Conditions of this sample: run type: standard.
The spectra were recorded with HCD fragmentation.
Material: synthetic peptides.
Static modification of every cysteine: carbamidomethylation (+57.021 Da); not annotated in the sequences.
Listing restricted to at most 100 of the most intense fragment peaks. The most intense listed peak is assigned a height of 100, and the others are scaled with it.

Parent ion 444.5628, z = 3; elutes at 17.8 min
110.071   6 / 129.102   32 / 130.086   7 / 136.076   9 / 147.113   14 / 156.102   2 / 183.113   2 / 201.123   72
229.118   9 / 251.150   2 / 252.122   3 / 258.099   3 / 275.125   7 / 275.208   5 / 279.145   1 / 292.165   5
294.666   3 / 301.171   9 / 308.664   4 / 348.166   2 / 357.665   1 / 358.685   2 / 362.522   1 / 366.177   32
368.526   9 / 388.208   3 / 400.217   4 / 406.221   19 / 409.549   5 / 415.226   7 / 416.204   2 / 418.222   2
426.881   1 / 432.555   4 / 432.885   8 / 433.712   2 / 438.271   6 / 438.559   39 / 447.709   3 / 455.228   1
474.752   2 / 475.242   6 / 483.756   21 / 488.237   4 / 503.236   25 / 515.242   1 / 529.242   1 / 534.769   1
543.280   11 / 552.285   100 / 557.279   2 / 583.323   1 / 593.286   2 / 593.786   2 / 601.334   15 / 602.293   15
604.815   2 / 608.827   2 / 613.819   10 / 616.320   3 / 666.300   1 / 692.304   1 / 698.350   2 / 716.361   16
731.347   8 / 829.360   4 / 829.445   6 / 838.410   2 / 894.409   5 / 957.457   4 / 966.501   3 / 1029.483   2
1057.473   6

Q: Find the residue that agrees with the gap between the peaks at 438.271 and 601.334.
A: The match is tyrosine (Y): gap 163.063, residue mass 163.063.

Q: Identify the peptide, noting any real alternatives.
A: DIHHIDYYKK
Confidence: 99%

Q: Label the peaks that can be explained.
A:
ion	m/z
y1	147.113
y2	275.208
y3	438.271
y4	601.334
y4++	301.171
y5	716.361
y5++	358.685
y6	829.445
y6++	415.226
y7	966.501
y7++	483.756
y8++	552.285
y8+++	368.526
y9++	608.827
b2	229.118
b3	366.177
b4	503.236
b4++	252.122
b5	616.320
b5++	308.664
b6	731.347
b7	894.409
b7++	447.709
b8	1057.473
b8++	529.242
b9++	593.286
y1-H2O	129.102
y1-NH3	130.086
y4-H2O	583.323
y5-H2O	698.350
y6-H2O++	406.221
y7-H2O++	474.752
y7-NH3++	475.242
y8-H2O++	543.280
b3-H2O	348.166
a2	201.123
a8	1029.483
parent-H2O+++	438.559
internal-IH	251.150
internal-HH	275.125
internal-YK	292.165
internal-IHH	388.208
internal-YYK	455.228
imm(H)	110.071
imm(Y)	136.076
b9++ isotope	593.786